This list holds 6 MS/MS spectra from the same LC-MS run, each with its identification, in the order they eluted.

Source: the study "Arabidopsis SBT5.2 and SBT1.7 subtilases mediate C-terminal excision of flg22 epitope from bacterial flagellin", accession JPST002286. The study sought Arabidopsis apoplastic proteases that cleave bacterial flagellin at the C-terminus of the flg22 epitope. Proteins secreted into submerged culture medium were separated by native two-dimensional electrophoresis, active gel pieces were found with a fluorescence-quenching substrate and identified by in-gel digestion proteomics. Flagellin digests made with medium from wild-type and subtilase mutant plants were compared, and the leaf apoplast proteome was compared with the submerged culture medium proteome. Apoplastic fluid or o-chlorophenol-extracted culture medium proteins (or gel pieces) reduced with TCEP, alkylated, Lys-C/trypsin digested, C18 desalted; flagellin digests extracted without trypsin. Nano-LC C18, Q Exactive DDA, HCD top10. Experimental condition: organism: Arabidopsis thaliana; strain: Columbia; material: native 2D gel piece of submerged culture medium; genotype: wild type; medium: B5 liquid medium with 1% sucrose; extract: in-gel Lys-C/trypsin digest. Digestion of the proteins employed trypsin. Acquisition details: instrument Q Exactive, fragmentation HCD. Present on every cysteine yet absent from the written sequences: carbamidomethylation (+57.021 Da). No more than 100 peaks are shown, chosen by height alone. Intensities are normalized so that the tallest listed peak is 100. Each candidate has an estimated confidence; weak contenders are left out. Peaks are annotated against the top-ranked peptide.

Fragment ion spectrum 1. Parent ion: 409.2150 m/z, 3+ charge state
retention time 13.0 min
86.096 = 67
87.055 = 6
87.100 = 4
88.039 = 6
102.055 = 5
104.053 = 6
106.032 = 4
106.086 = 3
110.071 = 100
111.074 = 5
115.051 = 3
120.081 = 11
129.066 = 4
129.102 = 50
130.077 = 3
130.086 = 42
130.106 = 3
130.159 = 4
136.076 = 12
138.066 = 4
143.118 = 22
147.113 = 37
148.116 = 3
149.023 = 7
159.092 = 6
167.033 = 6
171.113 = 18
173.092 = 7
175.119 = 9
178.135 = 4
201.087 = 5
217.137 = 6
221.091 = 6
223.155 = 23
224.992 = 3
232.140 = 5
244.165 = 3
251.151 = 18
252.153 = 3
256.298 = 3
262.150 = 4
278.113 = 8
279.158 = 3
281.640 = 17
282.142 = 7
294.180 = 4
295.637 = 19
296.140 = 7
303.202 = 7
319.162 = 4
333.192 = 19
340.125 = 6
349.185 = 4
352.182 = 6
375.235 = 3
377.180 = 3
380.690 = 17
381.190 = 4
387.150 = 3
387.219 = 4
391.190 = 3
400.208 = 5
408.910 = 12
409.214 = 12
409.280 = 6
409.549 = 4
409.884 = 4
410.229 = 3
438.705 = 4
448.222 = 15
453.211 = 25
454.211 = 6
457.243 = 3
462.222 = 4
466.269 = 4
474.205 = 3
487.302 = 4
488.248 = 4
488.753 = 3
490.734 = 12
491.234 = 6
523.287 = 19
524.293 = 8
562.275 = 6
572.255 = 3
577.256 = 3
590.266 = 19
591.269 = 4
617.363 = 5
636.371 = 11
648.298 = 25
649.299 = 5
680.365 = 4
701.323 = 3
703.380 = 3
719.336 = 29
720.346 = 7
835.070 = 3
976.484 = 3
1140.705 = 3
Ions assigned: immonium L/I 86.096; immonium L/I isotope 87.100; immonium D 88.039; immonium H 110.071; immonium H isotope 111.074; y1-H2O 129.102; y1-NH3 130.086; y1-H2O isotope 130.106; immonium Y 136.076; int(LG-CO) 143.118; y1 147.113; y1 isotope 148.116; int(LG) 171.113; int(GY) 221.091; a2 223.155; b2 251.151; b2 isotope 252.153; y5 2+ 262.150; int(GYG) 278.113; b5 2+ 295.637; b5 2+ isotope 296.140; y3 303.202; int(SDH) 340.125; b6 2+ 352.182; int(GYGV) 377.180; b7 2+ 380.690; b7 2+ isotope 381.190; y7 2+ 387.219; precursor 3+ 409.214; precursor 3+ isotope 409.549; precursor 3+ 2nd isotope 409.884; b4 453.211; b4 isotope 454.211; b8 2+ 462.222; y4 466.269; y9 2+ 488.248; y9 2+ isotope 488.753; b9 2+ 490.734; b9 2+ isotope 491.234; y5 523.287; y5 isotope 524.293; a5 562.275; b5-H2O 572.255; b5 590.266; b5 isotope 591.269; y6 636.371
Best hit: HISDHLGYGVK
Assignment confidence: firm, 99%
Molecular formula: C55H84N16O16 | Bonds covered: 8 of 10 | Measured neutral mass: 1224.623 Da

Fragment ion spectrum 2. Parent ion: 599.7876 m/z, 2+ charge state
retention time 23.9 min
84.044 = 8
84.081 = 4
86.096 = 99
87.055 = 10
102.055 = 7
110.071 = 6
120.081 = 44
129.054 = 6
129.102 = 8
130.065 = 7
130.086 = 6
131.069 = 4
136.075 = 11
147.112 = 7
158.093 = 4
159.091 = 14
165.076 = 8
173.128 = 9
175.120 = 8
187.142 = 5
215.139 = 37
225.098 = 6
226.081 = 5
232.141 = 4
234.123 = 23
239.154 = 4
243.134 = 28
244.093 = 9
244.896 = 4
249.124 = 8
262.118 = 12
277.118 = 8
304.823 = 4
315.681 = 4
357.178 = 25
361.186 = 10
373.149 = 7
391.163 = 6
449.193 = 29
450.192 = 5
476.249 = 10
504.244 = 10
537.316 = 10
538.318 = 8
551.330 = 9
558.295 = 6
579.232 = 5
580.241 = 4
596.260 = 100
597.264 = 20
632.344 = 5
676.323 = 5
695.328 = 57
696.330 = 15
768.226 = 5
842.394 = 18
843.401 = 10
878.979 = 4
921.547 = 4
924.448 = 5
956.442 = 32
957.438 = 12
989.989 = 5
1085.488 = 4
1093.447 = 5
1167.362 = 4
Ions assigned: immonium E-H2O 84.044; immonium L/I 86.096; immonium N 87.055; immonium E 102.055; immonium F 120.081; y1-NH3 158.093; y1 175.120; a2 215.139; int(EN-H2O) 226.081; y2 232.141; int(NF-CO) 234.123; b2 243.134; int(EN) 244.093; int(NF) 262.118; b3 357.178; int(NFV) 361.186; int(ENF-H2O) 373.149; int(ENF) 391.163; y4 449.193; y4 isotope 450.192; a4 476.249; b4 504.244; y5-NH3 579.232; y5 596.260; y5 isotope 597.264; y6 695.328; y6 isotope 696.330; y7 842.394; y7 isotope 843.401; y8 956.442; y8 isotope 957.438; y9 1085.488
Best hit: LENFVFGCGR
Assignment confidence: firm, 99%
Molecular formula: C53H79N15O15S | Bonds covered: 8 of 9 | Measured neutral mass: 1197.561 Da

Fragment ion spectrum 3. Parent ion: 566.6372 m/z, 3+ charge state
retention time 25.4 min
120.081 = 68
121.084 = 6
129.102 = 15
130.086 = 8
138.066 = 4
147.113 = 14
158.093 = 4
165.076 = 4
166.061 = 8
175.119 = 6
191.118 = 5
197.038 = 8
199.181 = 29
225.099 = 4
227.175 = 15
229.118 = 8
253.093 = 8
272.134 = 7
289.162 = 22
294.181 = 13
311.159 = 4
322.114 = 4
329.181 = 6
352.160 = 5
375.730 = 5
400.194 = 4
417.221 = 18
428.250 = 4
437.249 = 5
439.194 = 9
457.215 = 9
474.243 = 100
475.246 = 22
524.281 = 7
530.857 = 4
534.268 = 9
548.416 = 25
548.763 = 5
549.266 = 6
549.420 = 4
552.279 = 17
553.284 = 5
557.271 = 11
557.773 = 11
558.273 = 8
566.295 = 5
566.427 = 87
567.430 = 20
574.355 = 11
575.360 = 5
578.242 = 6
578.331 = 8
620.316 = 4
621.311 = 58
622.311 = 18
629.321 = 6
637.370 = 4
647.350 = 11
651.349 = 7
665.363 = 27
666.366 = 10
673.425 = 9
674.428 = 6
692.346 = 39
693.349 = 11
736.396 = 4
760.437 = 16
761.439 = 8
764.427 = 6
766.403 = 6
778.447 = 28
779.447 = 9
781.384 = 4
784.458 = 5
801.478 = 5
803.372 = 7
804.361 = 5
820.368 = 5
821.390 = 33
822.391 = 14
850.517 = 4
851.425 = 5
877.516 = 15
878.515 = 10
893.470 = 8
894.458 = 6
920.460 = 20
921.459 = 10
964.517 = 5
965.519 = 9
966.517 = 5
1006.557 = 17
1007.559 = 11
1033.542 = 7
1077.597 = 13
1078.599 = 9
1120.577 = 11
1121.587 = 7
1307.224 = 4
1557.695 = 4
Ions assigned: immonium F 120.081; immonium F isotope 121.084; y1-NH3 158.093; y1 175.119; a2 199.181; int(HS) 225.099; b2 227.175; int(VE) 229.118; int(DH) 253.093; y3-NH3 272.134; y3 289.162; y6 2+ 311.159; int(VDH) 352.160; y4-NH3 400.194; y4 417.221; int(HSIV) 437.249; int(VDHS) 439.194; y5-NH3 457.215; y5 474.243; y5 isotope 475.246; y11-NH3 2+ 552.279; b5 578.331; y12-H2O 2+ 620.316; y6 621.311; y6 isotope 622.311; y12 2+ 629.321; a6 637.370; b6-H2O 647.350; b6 665.363; b6 isotope 666.366; y7 692.346; y7 isotope 693.349; b7-H2O 760.437; b7-H2O isotope 761.439; b7 778.447; b7 isotope 779.447; y8-H2O 803.372; y8-NH3 804.361; y8 821.390; y8 isotope 822.391; b8 877.516; b8 isotope 878.515; y9 920.460; y9 isotope 921.459; b9 1006.557; b9 isotope 1007.559; y10 1033.542; b10 1077.597; b10 isotope 1078.599; y11 1120.577; y11 isotope 1121.587
Best hit: ILVDHSIVEAFGQGGR
Assignment confidence: firm, 99%
Molecular formula: C75H120N22O23 | Bonds covered: 12 of 15 | Measured neutral mass: 1696.890 Da

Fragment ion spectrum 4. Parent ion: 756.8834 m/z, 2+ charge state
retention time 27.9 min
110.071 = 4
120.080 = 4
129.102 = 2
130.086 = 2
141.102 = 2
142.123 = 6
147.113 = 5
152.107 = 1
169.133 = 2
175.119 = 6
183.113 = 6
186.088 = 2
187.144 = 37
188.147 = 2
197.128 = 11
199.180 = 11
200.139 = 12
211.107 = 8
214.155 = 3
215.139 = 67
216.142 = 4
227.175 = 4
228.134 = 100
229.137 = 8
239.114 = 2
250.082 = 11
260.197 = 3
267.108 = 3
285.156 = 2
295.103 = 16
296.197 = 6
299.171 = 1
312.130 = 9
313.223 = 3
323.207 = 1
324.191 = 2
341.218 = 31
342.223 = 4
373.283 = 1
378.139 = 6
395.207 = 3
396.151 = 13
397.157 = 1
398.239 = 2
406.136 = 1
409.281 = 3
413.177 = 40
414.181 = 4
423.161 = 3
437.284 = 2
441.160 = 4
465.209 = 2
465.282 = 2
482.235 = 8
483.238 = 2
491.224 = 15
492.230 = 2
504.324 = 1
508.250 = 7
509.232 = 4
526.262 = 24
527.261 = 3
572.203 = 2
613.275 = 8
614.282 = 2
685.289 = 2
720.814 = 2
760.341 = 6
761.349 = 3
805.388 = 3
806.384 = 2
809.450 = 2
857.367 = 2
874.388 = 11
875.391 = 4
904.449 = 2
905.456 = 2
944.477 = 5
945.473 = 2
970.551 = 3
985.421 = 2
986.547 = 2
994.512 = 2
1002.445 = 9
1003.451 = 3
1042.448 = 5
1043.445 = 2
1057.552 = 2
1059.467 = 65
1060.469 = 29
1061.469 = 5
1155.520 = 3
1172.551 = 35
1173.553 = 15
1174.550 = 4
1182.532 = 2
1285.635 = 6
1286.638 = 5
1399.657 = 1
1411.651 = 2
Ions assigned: immonium F 120.080; y1 175.119; int(GQ) 186.088; int(II-CO) 199.180; a2 200.139; b2-NH3 211.107; int(II) 227.175; b2 228.134; b2 isotope 229.137; int(IGQ) 299.171; a3 313.223; b3-H2O 323.207; b3-NH3 324.191; b3 341.218; b3 isotope 342.223; y3 395.207; int(NIIG) 398.239; y4-NH3 465.209; y4 482.235; y4 isotope 483.238; y5 613.275; y5 isotope 614.282; y6 760.341; y6 isotope 761.349; y7-NH3 857.367; y7 874.388; y7 isotope 875.391; y8-NH3 985.421; y8 1002.445; y8 isotope 1003.451; y9-NH3 1042.448; y9-NH3 isotope 1043.445; y9 1059.467; y9 isotope 1060.469; y9 2nd isotope 1061.469; y10-NH3 1155.520; y10 1172.551; y10 isotope 1173.553; y10 2nd isotope 1174.550; y11 1285.635; y11 isotope 1286.638
Best hit: INIIGQNFMSGYR
Assignment confidence: firm, 99%
Molecular formula: C67H105N19O19S | Bonds covered: 10 of 12 | Measured neutral mass: 1511.752 Da

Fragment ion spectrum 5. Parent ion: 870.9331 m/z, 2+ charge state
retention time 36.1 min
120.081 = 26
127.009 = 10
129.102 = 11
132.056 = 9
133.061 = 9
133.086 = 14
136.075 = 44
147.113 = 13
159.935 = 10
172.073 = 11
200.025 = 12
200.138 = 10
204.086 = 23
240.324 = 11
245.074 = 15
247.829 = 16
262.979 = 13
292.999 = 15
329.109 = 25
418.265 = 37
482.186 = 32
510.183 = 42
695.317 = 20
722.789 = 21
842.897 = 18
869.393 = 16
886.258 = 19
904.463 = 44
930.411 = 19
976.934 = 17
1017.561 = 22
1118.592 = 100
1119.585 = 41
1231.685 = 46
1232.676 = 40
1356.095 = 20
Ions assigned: y1-H2O 129.102; immonium Y 136.075; y1 147.113; b4-H2O 329.109; y4 418.265; a5 482.186; b5 510.183; y8 904.463; y9 1017.561; y10 1118.592; y11 1231.685
Best hit: DSSGYITIDELESALK
Assignment confidence: good, 90%
Molecular formula: C75H121N17O30 | Bonds covered: 6 of 15 | Measured neutral mass: 1739.852 Da

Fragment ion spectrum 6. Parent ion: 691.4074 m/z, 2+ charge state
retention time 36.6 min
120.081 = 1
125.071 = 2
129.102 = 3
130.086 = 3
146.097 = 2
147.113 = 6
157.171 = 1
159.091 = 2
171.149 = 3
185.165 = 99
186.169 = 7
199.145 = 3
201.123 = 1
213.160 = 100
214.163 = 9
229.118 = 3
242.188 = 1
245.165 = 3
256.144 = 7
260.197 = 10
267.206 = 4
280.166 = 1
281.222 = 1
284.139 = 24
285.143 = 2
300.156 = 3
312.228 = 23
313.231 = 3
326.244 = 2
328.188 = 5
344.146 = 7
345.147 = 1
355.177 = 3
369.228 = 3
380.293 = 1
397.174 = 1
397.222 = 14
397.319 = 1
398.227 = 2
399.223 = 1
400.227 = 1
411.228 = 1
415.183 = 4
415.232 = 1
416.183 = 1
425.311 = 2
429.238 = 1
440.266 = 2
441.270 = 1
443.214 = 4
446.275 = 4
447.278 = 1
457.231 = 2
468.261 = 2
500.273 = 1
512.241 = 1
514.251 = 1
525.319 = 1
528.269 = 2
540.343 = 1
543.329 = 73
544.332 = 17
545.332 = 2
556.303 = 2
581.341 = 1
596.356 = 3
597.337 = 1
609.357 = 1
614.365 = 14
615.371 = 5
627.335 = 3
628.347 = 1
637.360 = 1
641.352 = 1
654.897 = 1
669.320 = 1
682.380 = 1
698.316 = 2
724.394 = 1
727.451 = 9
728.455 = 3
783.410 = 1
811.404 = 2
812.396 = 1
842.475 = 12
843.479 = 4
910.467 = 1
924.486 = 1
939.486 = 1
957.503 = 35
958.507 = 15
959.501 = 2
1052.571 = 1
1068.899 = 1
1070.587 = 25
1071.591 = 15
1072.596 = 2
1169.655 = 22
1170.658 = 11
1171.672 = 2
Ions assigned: y1-H2O 129.102; y1-NH3 130.086; y1 147.113; immonium W 159.091; int(VV-CO) 171.149; a2 185.165; a2 isotope 186.169; int(VV) 199.145; int(LD-CO) 201.123; b2 213.160; b2 isotope 214.163; int(LD) 229.118; y2-H2O 242.188; int(PW-CO) 256.144; y2 260.197; int(PW) 284.139; int(PW) isotope 285.143; int(DLA) 300.156; b3 312.228; b3 isotope 313.231; int(VLD) 328.188; int(LDD) 344.146; int(LDD) isotope 345.147; int(APW) 355.177; int(PWI) 397.222; a4 397.319; int(PWI) isotope 398.227; int(DDLA) 415.183; int(DDLA) isotope 416.183; b4 425.311; int(VLDD) 443.214; y3 446.275; y3 isotope 447.278; int(LDDL) 457.231; int(LAPW) 468.261; y4-H2O 525.319; b5 540.343; y4 543.329; y4 isotope 544.332; y4 2nd isotope 545.332; y5-NH3 597.337; y5 614.365; y5 isotope 615.371; b6-H2O 637.360; y6 727.451; y6 isotope 728.455; y7 842.475; y7 isotope 843.479; y8-H2O 939.486; y8 957.503; y8 isotope 958.507; y9-H2O 1052.571; y9 1070.587; y9 isotope 1071.591; y9 2nd isotope 1072.596; y10 1169.655; y10 isotope 1170.658; y10 2nd isotope 1171.672
Best hit: LVVLDDLAPWIK
Assignment confidence: firm, 99%
Molecular formula: C67H108N14O17 | Bonds covered: 10 of 11 | Measured neutral mass: 1380.800 Da